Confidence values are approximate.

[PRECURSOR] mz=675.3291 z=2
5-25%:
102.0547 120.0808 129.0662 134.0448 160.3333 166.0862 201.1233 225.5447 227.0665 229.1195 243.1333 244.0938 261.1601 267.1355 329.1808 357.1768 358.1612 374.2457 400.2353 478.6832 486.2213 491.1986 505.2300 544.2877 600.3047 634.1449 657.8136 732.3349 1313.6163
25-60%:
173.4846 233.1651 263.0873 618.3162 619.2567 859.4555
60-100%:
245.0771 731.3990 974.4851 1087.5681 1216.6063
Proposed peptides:
  FILDEIGADIED (almost certain)
PTMs: none
Calculated monoisotopic mass: 1348.6398 Da
Source protein: Pyrroline-5-carboxylate reductase 1, mitochondrial (PYCR1, P32322)
Protein positions: 77-88
Protein's organism: Homo sapiens
Ions assigned:
m/z 134.0448: y1+
m/z 263.0873: y2+
m/z 491.1986: y4+
m/z 619.2567: y6+
m/z 732.3349: y7+
m/z 261.1601: b2+
m/z 374.2457: b3+
m/z 618.3162: b5+
m/z 731.3990: b6+
m/z 859.4555: b8+
m/z 974.4851: b9+
m/z 1087.5681: b10+
m/z 1216.6063: b11+
m/z 245.0771: y2-H2O+
m/z 358.1612: y3-H2O+
m/z 600.3047: b5-H2O+
m/z 233.1651: a2+
m/z 129.0662: internal GA
m/z 201.1233: internal LD-CO
m/z 229.1195: internal LD
m/z 243.1333: internal EI
m/z 244.0938: internal GAD
m/z 357.1768: internal IGAD
m/z 102.0547: Imm-E
m/z 120.0808: Imm-F

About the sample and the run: Sample from Homo sapiens. Experimental condition: run type: fraction series; strain: SK-N-MC expressing HLA-A*02:01; material: cells; health: Ewing sarcoma; treatment: untreated; extract: HLA class I peptides (bb7.2 immunoprecipitation); fraction: 4. The workflow contained no protease digestion step. The peptides were measured on Orbitrap Fusion.